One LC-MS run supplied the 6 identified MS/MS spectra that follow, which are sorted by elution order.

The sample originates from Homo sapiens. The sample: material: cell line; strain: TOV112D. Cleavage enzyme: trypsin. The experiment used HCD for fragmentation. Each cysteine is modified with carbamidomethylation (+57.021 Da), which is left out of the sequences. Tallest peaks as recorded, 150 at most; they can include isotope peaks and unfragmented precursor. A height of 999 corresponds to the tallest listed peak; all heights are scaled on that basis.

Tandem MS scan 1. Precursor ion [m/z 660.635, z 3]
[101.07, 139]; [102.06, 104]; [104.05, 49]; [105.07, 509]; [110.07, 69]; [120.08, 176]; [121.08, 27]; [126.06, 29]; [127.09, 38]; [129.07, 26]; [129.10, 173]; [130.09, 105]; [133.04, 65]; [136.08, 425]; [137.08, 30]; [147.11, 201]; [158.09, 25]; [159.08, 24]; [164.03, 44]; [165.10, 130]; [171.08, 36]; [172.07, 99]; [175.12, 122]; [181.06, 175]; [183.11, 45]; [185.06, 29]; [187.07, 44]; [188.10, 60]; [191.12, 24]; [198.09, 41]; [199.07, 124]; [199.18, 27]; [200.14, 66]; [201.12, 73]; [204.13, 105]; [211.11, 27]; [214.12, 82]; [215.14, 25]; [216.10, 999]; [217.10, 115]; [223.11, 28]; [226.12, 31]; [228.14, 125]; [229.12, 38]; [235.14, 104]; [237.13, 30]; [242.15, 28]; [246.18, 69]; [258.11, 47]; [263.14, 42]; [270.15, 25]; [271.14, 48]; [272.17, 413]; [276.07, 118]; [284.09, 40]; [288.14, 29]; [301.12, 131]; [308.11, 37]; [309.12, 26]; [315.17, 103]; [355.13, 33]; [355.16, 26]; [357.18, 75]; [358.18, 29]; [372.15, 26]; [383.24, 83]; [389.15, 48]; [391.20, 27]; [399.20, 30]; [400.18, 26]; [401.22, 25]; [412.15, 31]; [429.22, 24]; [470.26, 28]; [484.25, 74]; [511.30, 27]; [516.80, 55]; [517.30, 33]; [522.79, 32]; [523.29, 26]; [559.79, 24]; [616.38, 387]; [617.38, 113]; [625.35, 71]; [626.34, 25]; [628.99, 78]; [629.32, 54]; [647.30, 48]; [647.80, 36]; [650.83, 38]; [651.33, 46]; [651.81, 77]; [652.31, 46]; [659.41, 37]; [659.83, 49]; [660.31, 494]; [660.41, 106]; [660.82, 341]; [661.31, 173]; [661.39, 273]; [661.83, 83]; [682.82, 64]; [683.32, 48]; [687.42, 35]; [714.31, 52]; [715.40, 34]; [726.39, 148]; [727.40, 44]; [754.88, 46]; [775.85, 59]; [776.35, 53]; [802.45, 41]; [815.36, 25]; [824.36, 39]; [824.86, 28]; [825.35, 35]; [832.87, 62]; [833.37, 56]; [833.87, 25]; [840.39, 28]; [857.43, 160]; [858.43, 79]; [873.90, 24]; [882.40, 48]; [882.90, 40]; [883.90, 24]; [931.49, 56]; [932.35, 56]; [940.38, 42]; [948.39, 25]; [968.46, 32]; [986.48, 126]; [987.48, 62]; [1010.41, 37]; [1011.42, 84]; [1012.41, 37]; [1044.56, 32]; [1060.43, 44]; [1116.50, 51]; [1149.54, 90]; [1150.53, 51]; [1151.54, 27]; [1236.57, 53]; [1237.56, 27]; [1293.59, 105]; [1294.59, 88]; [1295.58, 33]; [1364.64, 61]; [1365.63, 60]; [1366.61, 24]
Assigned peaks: 147.11 (y1) | 246.18 (y2) | 383.24 (y3) | 511.30 (y4) | 625.35 (y5) | 726.39 (y6) | 857.43 (y7) | 429.22 (y7^2) | 986.48 (y8) | 1149.54 (y9) | 1236.57 (y10) | 1293.59 (y11) | 647.30 (y11^2) | 1364.64 (y12) | 682.82 (y12^2) | 775.85 (y14^2) | 832.87 (y15^2) | 882.40 (y16^2) | 216.10 (b2) | 315.17 (b3) | 129.10 (y1-H2O) | 130.09 (y1-NH3) | 968.46 (y8-H2O) | 824.36 (y15-NH3^2) | 873.90 (y16-NH3^2) | 198.09 (b2-H2O) | 199.07 (b2-NH3) | 188.10 (a2) | 660.31 (precursor^3) | 258.11 (int. GEA) | 271.14 (int. VNG) | 301.12 (int. NGE) | 372.15 (int. NGEA) | 399.20 (int. QVNG) | 400.18 (int. VNGE) | 101.07 (imm(Q)) | 102.06 (imm(E)) | 104.05 (imm(M)) | 110.07 (imm(H)) | 136.08 (imm(Y)) | 137.08 (imm(Y) 13C) | 217.10 (b2 13C) | 647.80 (y11^2 13C) | 683.32 (y12^2 13C) | 727.40 (y6 13C) | 776.35 (y14^2 13C) | 824.86 (y15-NH3^2 13C) | 825.35 (y15-NH3^2 13C2) | 833.37 (y15^2 13C) | 833.87 (y15^2 13C2) | 858.43 (y7 13C) | 882.90 (y16^2 13C) | 987.48 (y8 13C) | 1294.59 (y11 13C) | 1295.58 (y11 13C2) | 1365.63 (y12 13C)
Peptide: SQVNGEAGSYEMTNQHVK via the M+1 peak - probable
PTMs: none | Explained intensity: 46% | Protein match: CTD small phosphatase-like protein 2 (CTDSPL2, Q05D32)

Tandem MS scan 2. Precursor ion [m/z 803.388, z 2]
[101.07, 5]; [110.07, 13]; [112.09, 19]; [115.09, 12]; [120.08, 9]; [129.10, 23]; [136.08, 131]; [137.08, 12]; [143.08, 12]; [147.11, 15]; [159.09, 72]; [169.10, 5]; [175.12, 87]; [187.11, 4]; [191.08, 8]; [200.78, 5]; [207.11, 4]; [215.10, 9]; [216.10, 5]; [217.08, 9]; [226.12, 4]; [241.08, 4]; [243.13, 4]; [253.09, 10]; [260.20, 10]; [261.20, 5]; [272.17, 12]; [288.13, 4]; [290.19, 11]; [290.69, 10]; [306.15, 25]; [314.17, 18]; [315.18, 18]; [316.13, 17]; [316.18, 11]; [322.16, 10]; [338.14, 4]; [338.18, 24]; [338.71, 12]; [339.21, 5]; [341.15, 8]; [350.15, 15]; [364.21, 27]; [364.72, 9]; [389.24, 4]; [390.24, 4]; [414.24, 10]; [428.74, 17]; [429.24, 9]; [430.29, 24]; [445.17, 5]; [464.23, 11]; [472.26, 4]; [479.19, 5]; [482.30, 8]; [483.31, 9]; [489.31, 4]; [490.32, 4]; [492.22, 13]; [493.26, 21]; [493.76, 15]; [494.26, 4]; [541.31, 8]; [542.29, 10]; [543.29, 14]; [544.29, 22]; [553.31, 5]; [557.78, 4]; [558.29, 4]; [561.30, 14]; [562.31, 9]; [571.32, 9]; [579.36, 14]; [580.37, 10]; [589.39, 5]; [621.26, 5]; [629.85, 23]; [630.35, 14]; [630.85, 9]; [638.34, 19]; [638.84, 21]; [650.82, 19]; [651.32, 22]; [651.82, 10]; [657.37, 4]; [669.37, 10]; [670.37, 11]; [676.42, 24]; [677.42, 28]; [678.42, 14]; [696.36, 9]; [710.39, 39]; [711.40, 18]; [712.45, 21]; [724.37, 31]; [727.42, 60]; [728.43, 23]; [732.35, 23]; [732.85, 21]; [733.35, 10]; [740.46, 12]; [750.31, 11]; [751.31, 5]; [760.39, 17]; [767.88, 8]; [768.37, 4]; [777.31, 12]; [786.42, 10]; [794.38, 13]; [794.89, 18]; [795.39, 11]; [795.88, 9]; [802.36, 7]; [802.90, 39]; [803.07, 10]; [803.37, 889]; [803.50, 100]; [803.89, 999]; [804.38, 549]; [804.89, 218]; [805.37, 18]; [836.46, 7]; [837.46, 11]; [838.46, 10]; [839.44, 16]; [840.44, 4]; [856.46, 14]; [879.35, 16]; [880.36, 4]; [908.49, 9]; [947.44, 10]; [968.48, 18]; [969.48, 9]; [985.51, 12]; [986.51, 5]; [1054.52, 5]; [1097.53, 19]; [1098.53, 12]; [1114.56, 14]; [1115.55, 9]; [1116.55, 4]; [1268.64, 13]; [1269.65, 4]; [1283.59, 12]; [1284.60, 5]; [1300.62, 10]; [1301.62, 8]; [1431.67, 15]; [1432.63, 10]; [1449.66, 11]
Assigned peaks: 175.12 (y1) | 430.29 (y3) | 727.42 (y6) | 364.21 (y6^2) | 856.46 (y7) | 428.74 (y7^2) | 985.51 (y8) | 493.26 (y8^2) | 1114.56 (y9) | 557.78 (y9^2) | 1300.62 (y10) | 650.82 (y10^2) | 732.35 (y11^2) | 767.88 (y12^2) | 143.08 (b2) | 306.15 (b3) | 492.22 (b4) | 621.26 (b5) | 750.31 (b6) | 879.35 (b7) | 1431.67 (b12) | 541.31 (y4-H2O) | 710.39 (y6-NH3) | 839.44 (y7-NH3) | 968.48 (y8-NH3) | 1097.53 (y9-NH3) | 1283.59 (y10-NH3) | 288.13 (b3-H2O) | 115.09 (a2) | 464.23 (a4) | 794.38 (precursor-H2O^2) | 169.10 (int. PA) | 316.13 (int. WE) | 322.16 (int. YW-CO) | 350.15 (int. YW) | 445.17 (int. WEE) | 479.19 (int. YWE) | 553.31 (int. PAEVR) | 112.09 (imm(R-NH3)) | 136.08 (imm(Y)) | 159.09 (imm(W)) | 137.08 (imm(Y) 13C) | 364.72 (y6^2 13C) | 429.24 (y7^2 13C) | 493.76 (y8^2 13C) | 494.26 (y8^2 13C2) | 651.32 (y10^2 13C) | 651.82 (y10^2 13C2) | 711.40 (y6-NH3 13C) | 728.43 (y6 13C) | 732.85 (y11^2 13C) | 733.35 (y11^2 13C2) | 751.31 (b6 13C) | 768.37 (y12^2 13C) | 794.89 (precursor-H2O^2 13C) | 795.39 (precursor-H2O^2 13C2) | 840.44 (y7-NH3 13C) | 880.36 (b7 13C) | 969.48 (y8-NH3 13C) | 986.51 (y8 13C) | 1098.53 (y9-NH3 13C) | 1115.55 (y9 13C) | 1116.55 (y9 13C2) | 1284.60 (y10-NH3 13C) | 1301.62 (y10 13C)
Peptide: AAYWEEEPAEVRR - secure
PTMs: none | Explained intensity: 24% | Protein match: SEC23-interacting protein (SEC23IP, Q9Y6Y8)

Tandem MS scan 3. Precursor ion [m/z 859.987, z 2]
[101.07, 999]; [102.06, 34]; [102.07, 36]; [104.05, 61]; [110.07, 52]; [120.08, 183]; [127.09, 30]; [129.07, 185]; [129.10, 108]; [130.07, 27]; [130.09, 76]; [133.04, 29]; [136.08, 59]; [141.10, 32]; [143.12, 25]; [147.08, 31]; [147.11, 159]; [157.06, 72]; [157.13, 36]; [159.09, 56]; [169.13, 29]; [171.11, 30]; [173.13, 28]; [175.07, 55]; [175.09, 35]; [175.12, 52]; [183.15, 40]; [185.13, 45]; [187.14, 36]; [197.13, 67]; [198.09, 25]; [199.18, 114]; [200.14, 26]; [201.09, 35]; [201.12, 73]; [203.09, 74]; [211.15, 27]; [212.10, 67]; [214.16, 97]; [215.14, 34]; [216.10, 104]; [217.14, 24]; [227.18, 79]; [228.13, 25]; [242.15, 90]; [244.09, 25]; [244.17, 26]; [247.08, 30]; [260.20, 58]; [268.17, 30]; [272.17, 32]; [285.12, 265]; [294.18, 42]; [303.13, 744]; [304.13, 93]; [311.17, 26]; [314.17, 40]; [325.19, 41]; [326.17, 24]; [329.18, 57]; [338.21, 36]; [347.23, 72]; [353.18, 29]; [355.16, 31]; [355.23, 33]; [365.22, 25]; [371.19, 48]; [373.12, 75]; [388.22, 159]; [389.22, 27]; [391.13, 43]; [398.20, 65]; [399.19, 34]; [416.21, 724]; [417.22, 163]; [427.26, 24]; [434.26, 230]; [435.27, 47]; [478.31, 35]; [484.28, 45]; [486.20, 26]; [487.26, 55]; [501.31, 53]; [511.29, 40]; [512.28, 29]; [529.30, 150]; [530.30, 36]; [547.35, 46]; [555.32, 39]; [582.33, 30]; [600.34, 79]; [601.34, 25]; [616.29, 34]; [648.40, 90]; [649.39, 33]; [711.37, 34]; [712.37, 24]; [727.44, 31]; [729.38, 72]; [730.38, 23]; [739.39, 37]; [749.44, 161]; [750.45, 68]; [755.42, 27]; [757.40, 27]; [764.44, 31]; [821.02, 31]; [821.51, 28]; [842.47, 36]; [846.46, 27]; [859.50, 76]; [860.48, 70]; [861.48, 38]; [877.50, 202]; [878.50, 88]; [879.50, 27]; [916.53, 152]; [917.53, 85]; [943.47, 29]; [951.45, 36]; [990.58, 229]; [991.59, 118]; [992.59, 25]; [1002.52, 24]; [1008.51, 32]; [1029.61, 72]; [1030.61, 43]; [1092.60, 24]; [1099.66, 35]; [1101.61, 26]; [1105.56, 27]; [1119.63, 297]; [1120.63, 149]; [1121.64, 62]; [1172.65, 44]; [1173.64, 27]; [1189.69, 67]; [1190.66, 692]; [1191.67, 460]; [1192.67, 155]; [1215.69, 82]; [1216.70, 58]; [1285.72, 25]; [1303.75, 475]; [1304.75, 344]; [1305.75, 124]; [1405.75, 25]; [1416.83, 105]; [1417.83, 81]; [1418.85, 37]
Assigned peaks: 147.11 (y1) | 260.20 (y2) | 347.23 (y3) | 434.26 (y4) | 547.35 (y5) | 648.40 (y6) | 749.44 (y7) | 877.50 (y8) | 990.58 (y9) | 1119.63 (y10) | 1190.66 (y11) | 1303.75 (y12) | 1416.83 (y13) | 175.07 (b2) | 303.13 (b3) | 416.21 (b4) | 529.30 (b5) | 600.34 (b6) | 729.38 (b7) | 842.47 (b8) | 129.10 (y1-H2O) | 130.09 (y1-NH3) | 1101.61 (y10-H2O) | 1172.65 (y11-H2O) | 764.44 (y14-NH3^2) | 157.06 (b2-H2O) | 285.12 (b3-H2O) | 398.20 (b4-H2O) | 511.29 (b5-H2O) | 512.28 (b5-NH3) | 582.33 (b6-H2O) | 711.37 (b7-H2O) | 147.08 (a2) | 388.22 (a4) | 501.31 (a5) | 157.13 (int. IA-CO) | 173.13 (int. IS-CO) | 185.13 (int. IA) | 187.14 (int. TI-CO) | 197.13 (int. TI-H2O) | 198.09 (int. SQ-H2O) | 199.18 (int. II-CO) | 201.09 (int. AE) | 201.12 (int. IS) | 214.16 (int. QI-CO) | 215.14 (int. TI) | 216.10 (int. SQ) | 227.18 (int. II) | 242.15 (int. QI) | 311.17 (int. SQI-H2O) | 314.17 (int. IAE) | 329.18 (int. SQI) | 353.18 (int. ELQ-H2O) | 355.23 (int. QII) | 371.19 (int. ELQ) | 427.26 (int. IIAE) | 101.07 (imm(Q)) | 102.06 (imm(E)) | 102.07 (imm(Q) 13C) | 304.13 (b3 13C) | 389.22 (a4 13C) | 417.22 (b4 13C) | 435.27 (y4 13C) | 530.30 (b5 13C) | 601.34 (b6 13C) | 730.38 (b7 13C) | 750.45 (y7 13C) | 878.50 (y8 13C) | 879.50 (y8 13C2) | 991.59 (y9 13C) | 992.59 (y9 13C2) | 1120.63 (y10 13C) | 1191.67 (y11 13C) | 1192.67 (y11 13C2) | 1304.75 (y12 13C) | 1305.75 (y12 13C2) | 1417.83 (y13 13C)
Peptide: SSQIIAELQTTISSLK - secure
PTMs: none | Explained intensity: 75% | Protein match: Centrosomal protein of 112 kDa (CEP112, Q8N8E3)

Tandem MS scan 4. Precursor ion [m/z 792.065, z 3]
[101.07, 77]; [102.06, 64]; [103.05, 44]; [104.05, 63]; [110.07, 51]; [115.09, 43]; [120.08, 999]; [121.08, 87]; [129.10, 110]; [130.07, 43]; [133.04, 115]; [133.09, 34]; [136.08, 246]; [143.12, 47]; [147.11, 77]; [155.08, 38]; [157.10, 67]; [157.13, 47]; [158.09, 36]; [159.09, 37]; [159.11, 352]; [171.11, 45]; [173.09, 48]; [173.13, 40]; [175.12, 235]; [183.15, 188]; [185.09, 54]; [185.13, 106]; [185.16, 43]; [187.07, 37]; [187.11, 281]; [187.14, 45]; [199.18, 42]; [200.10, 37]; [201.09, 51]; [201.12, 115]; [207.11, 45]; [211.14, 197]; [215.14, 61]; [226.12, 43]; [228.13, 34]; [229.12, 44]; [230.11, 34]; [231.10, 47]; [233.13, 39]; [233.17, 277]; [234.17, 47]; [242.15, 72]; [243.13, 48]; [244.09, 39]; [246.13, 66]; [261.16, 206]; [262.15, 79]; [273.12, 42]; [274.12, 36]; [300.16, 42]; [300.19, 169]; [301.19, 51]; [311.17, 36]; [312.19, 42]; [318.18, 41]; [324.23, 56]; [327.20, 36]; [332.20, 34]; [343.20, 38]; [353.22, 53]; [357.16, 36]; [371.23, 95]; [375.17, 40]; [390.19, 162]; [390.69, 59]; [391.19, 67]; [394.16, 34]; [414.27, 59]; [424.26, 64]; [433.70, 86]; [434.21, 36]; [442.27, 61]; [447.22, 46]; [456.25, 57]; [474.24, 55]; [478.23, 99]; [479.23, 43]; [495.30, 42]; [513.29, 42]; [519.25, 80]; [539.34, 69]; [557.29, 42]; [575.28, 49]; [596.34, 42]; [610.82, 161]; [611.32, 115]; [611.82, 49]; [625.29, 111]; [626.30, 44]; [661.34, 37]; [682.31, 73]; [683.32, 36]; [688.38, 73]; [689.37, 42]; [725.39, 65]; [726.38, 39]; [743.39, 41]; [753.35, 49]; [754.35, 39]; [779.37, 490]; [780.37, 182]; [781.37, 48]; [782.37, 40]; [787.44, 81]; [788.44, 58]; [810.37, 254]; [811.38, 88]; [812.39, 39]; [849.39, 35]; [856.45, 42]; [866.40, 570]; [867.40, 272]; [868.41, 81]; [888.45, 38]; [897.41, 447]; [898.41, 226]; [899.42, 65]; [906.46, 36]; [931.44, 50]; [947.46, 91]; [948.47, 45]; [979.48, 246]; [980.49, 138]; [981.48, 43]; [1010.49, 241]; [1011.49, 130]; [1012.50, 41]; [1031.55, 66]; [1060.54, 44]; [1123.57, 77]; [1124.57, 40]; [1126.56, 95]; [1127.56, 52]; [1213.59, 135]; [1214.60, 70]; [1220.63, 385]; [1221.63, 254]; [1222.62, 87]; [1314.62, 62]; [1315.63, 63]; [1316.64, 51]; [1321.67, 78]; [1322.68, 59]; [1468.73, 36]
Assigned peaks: 175.12 (y1) | 262.15 (y2) | 478.23 (y4) | 625.29 (y5) | 753.35 (y6) | 810.37 (y7) | 897.41 (y8) | 1010.49 (y9) | 1123.57 (y10) | 1220.63 (y11) | 610.82 (y11^2) | 1321.67 (y12) | 661.34 (y12^2) | 1468.73 (y13) | 931.44 (y16^2) | 187.11 (b2) | 300.19 (b3) | 371.23 (b4) | 442.27 (b5) | 513.29 (b6) | 743.39 (b8) | 906.46 (b9) | 158.09 (y1-NH3) | 353.22 (b4-H2O) | 424.26 (b5-H2O) | 495.30 (b6-H2O) | 596.34 (b7-H2O) | 725.39 (b8-H2O) | 888.45 (b9-H2O) | 159.11 (a2) | 155.08 (int. AT-H2O) | 157.13 (int. LA-CO) | 173.09 (int. AT) | 173.13 (int. LS-CO) | 183.15 (int. PL-CO) | 185.13 (int. LA) | 201.12 (int. LS) | 211.14 (int. PL) | 231.10 (int. TE) | 273.12 (int. SGQ) | 312.19 (int. TPL) | 324.23 (int. PLL) | 327.20 (int. LAAA) | 394.16 (int. TEY) | 101.07 (imm(Q)) | 102.06 (imm(E)) | 120.08 (imm(F)) | 136.08 (imm(Y)) | 121.08 (imm(F) 13C) | 301.19 (b3 13C) | 479.23 (y4 13C) | 611.32 (y11^2 13C) | 611.82 (y11^2 13C2) | 626.30 (y5 13C) | 754.35 (y6 13C) | 811.38 (y7 13C) | 898.41 (y8 13C) | 1011.49 (y9 13C) | 1012.50 (y9 13C2) | 1124.57 (y10 13C) | 1221.63 (y11 13C) | 1322.68 (y12 13C)
Peptide: SVLAAATEYFTPLLSGQFSESR - probable
PTMs: none | Explained intensity: 52% | Protein match: Kelch-like protein 11 (KLHL11, Q9NVR0)

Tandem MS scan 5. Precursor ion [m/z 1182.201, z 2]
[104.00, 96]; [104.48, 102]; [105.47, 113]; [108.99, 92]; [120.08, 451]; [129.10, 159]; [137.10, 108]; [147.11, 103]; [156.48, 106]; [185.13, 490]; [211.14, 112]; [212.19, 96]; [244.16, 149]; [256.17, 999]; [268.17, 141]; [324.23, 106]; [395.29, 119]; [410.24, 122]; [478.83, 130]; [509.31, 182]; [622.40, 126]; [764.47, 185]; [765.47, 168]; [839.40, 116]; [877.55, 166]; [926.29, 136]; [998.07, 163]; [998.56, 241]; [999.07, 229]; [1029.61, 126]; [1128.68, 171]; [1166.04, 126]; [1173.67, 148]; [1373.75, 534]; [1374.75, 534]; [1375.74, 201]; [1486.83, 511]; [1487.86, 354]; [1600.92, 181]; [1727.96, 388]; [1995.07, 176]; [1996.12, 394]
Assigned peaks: 147.11 (y1) | 1029.61 (y11) | 1128.68 (y12) | 1373.75 (y15) | 1486.83 (y16) | 1727.96 (y19) | 998.07 (y22^2) | 185.13 (b2) | 256.17 (b3) | 764.47 (b9) | 877.55 (b10) | 129.10 (y1-H2O) | 1173.67 (precursor-NH3^2) | 211.14 (int. LP) | 268.17 (int. PVA) | 509.31 (int. PVAGAL) | 120.08 (imm(F)) | 765.47 (b9 13C) | 998.56 (y22^2 13C) | 999.07 (y22^2 13C2) | 1374.75 (y15 13C)
Peptide: LAALPVAGALIGGMVGGPIGLLAGFK - probable
PTMs: none | Explained intensity: 66% | Protein match: Syntaxin-17 (STX17, P56962)

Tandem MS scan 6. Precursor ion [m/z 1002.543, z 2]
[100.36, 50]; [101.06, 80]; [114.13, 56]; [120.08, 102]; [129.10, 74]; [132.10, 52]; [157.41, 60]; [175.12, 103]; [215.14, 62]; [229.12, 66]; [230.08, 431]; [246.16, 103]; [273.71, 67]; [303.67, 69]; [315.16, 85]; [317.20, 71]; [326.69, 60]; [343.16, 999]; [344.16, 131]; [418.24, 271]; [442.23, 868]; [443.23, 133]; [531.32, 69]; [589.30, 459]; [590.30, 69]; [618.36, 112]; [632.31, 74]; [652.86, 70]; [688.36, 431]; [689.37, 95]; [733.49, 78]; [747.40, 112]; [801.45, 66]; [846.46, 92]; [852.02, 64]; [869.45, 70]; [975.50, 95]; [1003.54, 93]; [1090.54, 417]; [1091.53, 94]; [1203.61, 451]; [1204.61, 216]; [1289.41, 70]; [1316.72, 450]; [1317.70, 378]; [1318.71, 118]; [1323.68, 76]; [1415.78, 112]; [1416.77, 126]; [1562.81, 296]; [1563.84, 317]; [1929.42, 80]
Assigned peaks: 175.12 (y1) | 246.16 (y2) | 317.20 (y3) | 418.24 (y4) | 531.32 (y5) | 618.36 (y6) | 747.40 (y7) | 846.46 (y8) | 975.50 (y9) | 1090.54 (y10) | 1203.61 (y11) | 1316.72 (y12) | 1415.78 (y13) | 1562.81 (y14) | 230.08 (b2) | 343.16 (b3) | 442.23 (b4) | 589.30 (b5) | 688.36 (b6) | 801.45 (b7) | 315.16 (a3) | 215.14 (int. LT) | 229.12 (int. ID) | 120.08 (imm(F)) | 344.16 (b3 13C) | 443.23 (b4 13C) | 689.37 (b6 13C) | 1204.61 (y11 13C)
Peptide: [Carbamyl]-DALVFVLIDEVESLTAAR - secure
PTMs: carbamylation on the N-terminus | Explained intensity: 75% | Protein match: Pachytene checkpoint protein 2 homolog (TRIP13, Q15645)